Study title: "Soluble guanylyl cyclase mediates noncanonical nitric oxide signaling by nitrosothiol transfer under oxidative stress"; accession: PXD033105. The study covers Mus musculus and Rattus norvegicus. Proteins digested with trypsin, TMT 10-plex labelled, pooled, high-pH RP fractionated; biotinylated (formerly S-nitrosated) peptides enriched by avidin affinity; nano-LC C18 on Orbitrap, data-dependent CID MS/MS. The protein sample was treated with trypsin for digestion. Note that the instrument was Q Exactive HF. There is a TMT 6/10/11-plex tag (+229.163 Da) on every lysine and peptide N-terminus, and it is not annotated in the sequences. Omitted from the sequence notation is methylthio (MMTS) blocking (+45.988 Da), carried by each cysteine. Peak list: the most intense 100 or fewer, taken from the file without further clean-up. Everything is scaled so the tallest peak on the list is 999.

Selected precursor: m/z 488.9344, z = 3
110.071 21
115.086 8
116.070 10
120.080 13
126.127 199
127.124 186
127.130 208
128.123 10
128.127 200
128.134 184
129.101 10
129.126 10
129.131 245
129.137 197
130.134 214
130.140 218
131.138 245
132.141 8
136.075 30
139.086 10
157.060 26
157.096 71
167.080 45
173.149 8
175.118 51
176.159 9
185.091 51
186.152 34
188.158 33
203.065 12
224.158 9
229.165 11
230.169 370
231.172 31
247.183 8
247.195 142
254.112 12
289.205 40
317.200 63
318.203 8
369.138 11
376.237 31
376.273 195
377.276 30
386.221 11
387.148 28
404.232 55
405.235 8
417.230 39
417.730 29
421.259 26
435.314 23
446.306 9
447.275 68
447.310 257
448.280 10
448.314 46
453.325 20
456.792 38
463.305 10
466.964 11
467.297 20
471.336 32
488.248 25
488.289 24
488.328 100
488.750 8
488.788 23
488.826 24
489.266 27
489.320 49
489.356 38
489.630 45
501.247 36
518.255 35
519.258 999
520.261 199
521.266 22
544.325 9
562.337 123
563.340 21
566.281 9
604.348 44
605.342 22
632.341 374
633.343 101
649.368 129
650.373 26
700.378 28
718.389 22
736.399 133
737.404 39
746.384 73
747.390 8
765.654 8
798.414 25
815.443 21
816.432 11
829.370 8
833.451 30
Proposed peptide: SSDIPSSDAK - 99%
Mods: only the fixed ones | Elemental formula: C56[13C]8H107N13[15N]2O23 | Calculated mass: 1463.7873 Da | Mass error: -4.1 ppm | Share of listed intensity explained: 82% | Bond coverage: 9 of 9 | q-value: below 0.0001 | Protein: Ankycorbin (Rai14, Q5U312) | Species: Rattus norvegicus | Order taken from the database: none
Annotation:
  376.273 y1
  447.310 y2
  224.158 y2++
  562.337 y3
  649.368 y4
  736.399 y5
  833.451 y6
  417.230 y6++
  317.200 b1
  404.232 b2
  519.258 b3
  632.341 b4
  816.432 b6
  544.325 y3-H2O
  718.389 y5-H2O
  815.443 y6-H2O
  566.281 y9-NH3++
  386.221 b2-H2O
  501.247 b3-H2O
  798.414 b6-H2O
  289.205 a1
  376.237 a2
  604.348 a4
  157.096 internal PS-CO
  167.080 internal PS-H2O
  185.091 internal PS
  203.065 internal SD
  387.148 internal PSSD
  230.169 cleaved tag
  126.127 reporter ion
  127.124 reporter ion
  127.130 reporter ion
  128.123 reporter ion
  128.127 reporter ion
  128.134 reporter ion
  129.126 reporter ion
  129.131 reporter ion
  129.137 reporter ion
  130.134 reporter ion
  130.140 reporter ion
  131.138 reporter ion
  132.141 reporter ion isotope
  231.172 cleaved tag isotope
  318.203 b1 isotope
  377.276 y1 isotope
  405.235 b2 isotope
  417.730 y6++ isotope
  448.314 y2 isotope
  520.261 b3 isotope
  521.266 b3 2nd isotope
  563.340 y3 isotope
  633.343 b4 isotope
  650.373 y4 isotope
  737.404 y5 isotope